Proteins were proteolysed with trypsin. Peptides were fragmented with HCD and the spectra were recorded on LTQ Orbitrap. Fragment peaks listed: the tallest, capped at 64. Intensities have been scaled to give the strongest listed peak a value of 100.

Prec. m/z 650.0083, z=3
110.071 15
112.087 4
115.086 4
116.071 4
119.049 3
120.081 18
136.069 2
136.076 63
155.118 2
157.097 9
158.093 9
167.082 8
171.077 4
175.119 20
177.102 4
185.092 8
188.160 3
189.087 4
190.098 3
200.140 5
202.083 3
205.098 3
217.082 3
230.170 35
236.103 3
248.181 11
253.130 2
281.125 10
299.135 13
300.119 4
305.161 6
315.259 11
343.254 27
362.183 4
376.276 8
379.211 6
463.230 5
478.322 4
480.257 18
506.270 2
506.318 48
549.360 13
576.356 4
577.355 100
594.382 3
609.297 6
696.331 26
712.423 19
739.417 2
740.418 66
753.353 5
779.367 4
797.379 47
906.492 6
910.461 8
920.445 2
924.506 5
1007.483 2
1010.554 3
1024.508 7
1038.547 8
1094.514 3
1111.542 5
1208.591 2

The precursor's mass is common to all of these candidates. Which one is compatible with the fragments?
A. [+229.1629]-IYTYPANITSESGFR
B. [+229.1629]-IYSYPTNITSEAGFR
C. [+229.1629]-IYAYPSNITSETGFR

Candidate C.

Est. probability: 0.99
Peaks accounted for:
y1 175.119
y3 379.211
y4 480.257
y5 609.297
y6 696.331
y7 797.379
y8 910.461
y9 1024.508
y10 1111.542
y11 1208.591
b1 343.254
b2 506.318
b3 577.355
b4 740.418
b6 924.506
b7 1038.547
y1-NH3 158.093
y2-NH3 305.161
y3-NH3 362.183
y4-NH3 463.230
y7-H2O 779.367
y9-NH3 1007.483
y10-NH3 1094.514
b6-H2O 906.492
a1 315.259
a2 478.322
a3 549.360
a4 712.423
a7 1010.554
int(PS-CO) 157.097
int(PS-H2O) 167.082
int(TS-H2O) 171.077
int(GF-CO) 177.102
int(PS) 185.092
int(TS) 189.087
int(SN) 202.083
int(GF) 205.098
int(SE) 217.082
int(PSN-H2O) 281.125
int(PSN) 299.135
Imm-R-NH3 112.087
Imm-F 120.081
Imm-Y 136.076
whole tag 230.170